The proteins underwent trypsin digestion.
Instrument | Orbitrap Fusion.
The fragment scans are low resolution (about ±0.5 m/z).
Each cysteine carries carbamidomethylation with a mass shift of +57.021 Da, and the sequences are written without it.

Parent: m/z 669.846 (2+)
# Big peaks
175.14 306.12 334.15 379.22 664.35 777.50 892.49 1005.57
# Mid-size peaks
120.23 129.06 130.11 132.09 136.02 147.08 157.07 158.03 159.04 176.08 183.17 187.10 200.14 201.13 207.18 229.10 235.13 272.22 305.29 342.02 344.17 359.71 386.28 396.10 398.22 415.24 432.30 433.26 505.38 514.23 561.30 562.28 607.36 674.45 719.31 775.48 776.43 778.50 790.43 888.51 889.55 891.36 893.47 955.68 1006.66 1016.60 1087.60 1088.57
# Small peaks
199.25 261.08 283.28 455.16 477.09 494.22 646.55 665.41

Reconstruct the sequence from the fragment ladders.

From precursor m/z 669.846 and charge 2+, the neutral mass comes to 1337.677 Da.

y series | from C-terminus | start H2O + H+ (19.018):
y1 175.14: +156.12 = R
y3 379.22: +204.08 = tentatively F + G, or G + M(+15.99), order unknown
y4 494.22: +115.00 = D
y5 607.36: +113.14 = L/I
y6 664.35: +56.99 = G
y7 777.50: +113.15 = L/I
y8 892.49: +114.99 = D
y9 1005.57: +113.08 = L/I
MH+ - last y ion: 333.11 = tentatively F + W, or M(+15.99) + W, order unknown

From the N-terminus, the b series, with one proton (1.007) as its origin:
b2 334.15: +333.14 = tentatively F + W, or M(+15.99) + W, order unknown
b4 562.28: +228.13 = tentatively D + L/I, or E + V, or M + P, or N + N, order unknown

Together the steps give <gap 333.14>LDLGLD<gap 204.08>R, with each open stretch written as its mass. L stands for leucine or isoleucine, which have the same mass.

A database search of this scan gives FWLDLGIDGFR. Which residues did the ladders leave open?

Gap 333.14 -> FW (333.148)
Gap 204.08 -> GF (204.090)
Its calculated mass is 1337.677 Da, and the precursor gives 1337.677.

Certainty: very strong
Interpreted peaks:
mz,ion
175.14,y(1)
379.22,y(3)
494.22,y(4)
607.36,y(5)
664.35,y(6)
777.50,y(7)
892.49,y(8)
1005.57,y(9)
334.15,b(2)
562.28,b(4)
157.07,y(1)-H2O
158.03,y(1)-NH3
306.12,a(2)
159.04,Imm-W
665.41,y(6) 13C
778.50,y(7) 13C
893.47,y(8) 13C
1006.66,y(9) 13C